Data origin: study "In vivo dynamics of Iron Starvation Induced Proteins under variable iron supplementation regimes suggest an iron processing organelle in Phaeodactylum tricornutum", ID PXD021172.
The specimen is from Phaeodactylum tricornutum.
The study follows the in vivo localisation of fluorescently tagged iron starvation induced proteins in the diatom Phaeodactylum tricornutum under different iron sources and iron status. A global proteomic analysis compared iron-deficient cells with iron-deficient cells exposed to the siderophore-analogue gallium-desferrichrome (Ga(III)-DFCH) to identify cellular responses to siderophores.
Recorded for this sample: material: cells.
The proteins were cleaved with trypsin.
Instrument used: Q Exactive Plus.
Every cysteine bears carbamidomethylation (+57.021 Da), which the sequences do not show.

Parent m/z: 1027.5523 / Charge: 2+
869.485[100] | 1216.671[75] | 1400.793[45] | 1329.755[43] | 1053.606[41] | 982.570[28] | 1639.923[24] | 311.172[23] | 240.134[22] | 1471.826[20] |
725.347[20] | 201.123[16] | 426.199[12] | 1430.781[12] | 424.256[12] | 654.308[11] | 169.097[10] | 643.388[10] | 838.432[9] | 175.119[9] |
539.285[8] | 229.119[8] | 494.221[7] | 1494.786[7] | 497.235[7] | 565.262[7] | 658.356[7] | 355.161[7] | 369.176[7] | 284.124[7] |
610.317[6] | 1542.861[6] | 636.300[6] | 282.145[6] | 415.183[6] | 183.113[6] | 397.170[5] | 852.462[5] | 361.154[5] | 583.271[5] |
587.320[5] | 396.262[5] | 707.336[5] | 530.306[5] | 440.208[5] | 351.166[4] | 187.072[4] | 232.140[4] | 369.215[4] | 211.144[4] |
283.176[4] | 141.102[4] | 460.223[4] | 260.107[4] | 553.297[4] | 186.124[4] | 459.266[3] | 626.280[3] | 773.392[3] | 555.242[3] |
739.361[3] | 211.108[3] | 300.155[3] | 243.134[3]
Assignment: EVADPAAAIYAIPELANLGR - very high
Backbone bonds with an ion: 16 of 19 | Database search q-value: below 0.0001 | Source protein: Coatomer subunit gamma (PTTT1_LOCUS44944, A0A8J9SFI7) | Position in protein: 1-20 | Taxon: Phaeodactylum tricornutum | Measured neutral mass: 2053.090 Da
Fragment matches:
175.12,y1
232.14,y2
459.27,y4
530.31,y5
643.39,y6
869.49,y8
982.57,y9
1053.61,y10
1216.67,y11
1329.76,y12
1400.79,y13
1471.83,y14
1542.86,y15
1639.92,y16
229.12,b2
300.16,b3
415.18,b4
583.27,b6
654.31,b7
725.35,b8
838.43,b9
852.46,y8-NH3
211.11,b2-H2O
282.15,b3-H2O
397.17,b4-H2O
494.22,b5-H2O
565.26,b6-H2O
636.30,b7-H2O
707.34,b8-H2O
201.12,a2
141.10,int PA-CO
169.10,int PA
187.07,int AD
211.14,int IP
240.13,int PAA
243.13,int EL
284.12,int ADP
311.17,int PAAA
355.16,int ADPA
424.26,int PAAAI
587.32,int PAAAIY